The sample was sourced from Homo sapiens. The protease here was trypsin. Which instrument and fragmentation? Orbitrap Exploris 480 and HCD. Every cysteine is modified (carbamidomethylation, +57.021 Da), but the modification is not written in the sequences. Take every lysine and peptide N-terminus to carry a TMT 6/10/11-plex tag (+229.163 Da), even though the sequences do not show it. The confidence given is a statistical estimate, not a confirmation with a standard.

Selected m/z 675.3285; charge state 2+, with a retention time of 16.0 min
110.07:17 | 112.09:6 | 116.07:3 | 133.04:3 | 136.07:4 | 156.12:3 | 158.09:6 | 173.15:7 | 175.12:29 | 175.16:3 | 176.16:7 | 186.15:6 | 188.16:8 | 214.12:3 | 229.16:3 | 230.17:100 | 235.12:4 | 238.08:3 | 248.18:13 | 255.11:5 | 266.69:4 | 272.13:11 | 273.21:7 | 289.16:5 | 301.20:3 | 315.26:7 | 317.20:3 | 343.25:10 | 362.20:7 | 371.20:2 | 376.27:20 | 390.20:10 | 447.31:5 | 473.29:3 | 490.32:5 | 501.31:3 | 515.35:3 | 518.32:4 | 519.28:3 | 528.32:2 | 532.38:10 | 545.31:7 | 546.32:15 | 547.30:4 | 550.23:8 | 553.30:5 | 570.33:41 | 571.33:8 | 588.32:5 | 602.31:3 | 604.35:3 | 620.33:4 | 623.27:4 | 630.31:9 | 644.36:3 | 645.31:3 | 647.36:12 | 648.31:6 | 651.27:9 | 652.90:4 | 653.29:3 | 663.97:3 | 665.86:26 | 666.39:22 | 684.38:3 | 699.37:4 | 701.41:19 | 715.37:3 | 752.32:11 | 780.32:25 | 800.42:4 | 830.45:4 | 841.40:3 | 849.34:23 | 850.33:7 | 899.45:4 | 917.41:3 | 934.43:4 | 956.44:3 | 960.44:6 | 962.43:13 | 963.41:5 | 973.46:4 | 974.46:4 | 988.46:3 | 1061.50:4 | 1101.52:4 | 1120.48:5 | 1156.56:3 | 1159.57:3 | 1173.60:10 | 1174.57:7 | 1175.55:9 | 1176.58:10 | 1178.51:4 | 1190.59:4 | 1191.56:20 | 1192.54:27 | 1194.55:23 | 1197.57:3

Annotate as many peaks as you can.
y1 +R	175.12
y2 +N	289.16
y4 +LV	501.31
y5 +S[Dehydrated]	570.33
y6 +E	699.37
y7 +T	800.42
y8 +C	960.44
b1 +C	390.20
b2 +C	550.23
b3 +T	651.27
b4 +E	780.32
b5 +S[Dehydrated]	849.34
b6 +L	962.43
b7 +V	1061.50
b8 +N	1175.55
y1-NH3	158.09
y2-NH3	272.13
y3-NH3	371.20
y5-NH3	553.30
a1	362.20
a3	623.27
a4	752.32
a6	934.43
immonium R-NH3	112.09
immonium C(cam)	133.04
whole tag	230.17

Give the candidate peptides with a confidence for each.
CCTES[Dehydrated]LVNR, fairly confident, 90%